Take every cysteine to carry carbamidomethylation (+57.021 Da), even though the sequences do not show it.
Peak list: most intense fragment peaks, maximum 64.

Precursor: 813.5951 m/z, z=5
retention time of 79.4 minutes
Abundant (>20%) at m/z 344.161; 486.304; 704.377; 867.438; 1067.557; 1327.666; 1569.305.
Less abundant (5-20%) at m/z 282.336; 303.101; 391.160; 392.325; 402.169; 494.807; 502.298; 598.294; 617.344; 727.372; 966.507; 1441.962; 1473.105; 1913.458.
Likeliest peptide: HQDKLNELEHVNQALEDAYVFENPYTVYSMPTLR
Reliability: 0.60
Other candidates: n/a
Precursor neutral mass: 4062.939 Da
Explained peaks: y7 (867.438) | y4 (486.304) | y11 (1327.666) | y6 (704.377) | y9 (1067.557) | y8 (966.507) | y5 (617.344) | int(FEN) (391.160)

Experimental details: Sampled organism(s): Schistosoma mansoni. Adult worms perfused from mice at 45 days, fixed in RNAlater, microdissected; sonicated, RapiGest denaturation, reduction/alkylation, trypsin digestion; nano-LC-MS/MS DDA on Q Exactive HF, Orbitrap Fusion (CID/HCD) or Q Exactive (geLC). Proteolysis was carried out with trypsin.